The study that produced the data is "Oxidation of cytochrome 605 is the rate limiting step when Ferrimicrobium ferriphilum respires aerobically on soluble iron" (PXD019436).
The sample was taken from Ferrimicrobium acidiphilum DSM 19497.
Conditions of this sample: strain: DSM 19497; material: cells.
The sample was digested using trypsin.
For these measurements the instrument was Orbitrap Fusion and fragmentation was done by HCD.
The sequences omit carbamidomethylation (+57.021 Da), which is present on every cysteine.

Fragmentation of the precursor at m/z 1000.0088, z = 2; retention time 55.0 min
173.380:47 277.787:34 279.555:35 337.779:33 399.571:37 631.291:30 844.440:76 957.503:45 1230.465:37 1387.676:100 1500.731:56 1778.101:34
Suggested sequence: VVNWLDEWIALMQPER 0.90
Explained intensity: 49%
Backbone bonds with an ion: 4 of 15
Measured neutral mass: 1998.003 Da
Order taken from the database: V1-W4, D6-W8, A10-R16
Peak labels: 1387.676 [y11], 844.440 [y7], 1500.731 [y12], 957.503 [y8]